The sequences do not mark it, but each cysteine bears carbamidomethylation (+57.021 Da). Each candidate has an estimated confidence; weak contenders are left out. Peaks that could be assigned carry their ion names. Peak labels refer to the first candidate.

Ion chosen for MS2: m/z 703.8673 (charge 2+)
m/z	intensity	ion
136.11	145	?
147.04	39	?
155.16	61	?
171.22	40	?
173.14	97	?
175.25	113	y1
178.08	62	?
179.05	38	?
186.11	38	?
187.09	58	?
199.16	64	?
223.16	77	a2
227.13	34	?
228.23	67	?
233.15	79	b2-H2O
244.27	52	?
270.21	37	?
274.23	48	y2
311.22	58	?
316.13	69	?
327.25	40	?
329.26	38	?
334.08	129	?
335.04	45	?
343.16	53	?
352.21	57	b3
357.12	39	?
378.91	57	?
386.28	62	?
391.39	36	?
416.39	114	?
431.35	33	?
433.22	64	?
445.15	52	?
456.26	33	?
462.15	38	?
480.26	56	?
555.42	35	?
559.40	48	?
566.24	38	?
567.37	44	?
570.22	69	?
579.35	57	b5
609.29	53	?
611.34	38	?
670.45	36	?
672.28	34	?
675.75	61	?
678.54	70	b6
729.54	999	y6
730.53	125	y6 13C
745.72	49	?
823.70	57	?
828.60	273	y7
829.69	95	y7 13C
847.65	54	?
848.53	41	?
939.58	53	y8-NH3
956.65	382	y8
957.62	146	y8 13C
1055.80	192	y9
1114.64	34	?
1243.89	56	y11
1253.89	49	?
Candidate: YSTVQVPQETVR
Match confidence: high, 99%
Modifications: none; Elemental formula: C61H99N17O21; Matched intensity: 52%; Cleavages seen: 7 of 11; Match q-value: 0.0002; Taxon: Deinococcus radiodurans; Residues whose order the peaks leave open: S2-T3, P7-T10

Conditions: Proteolytic enzyme: trypsin. The fragmentation method was HCD. Fragment tolerance: 0.5 m/z.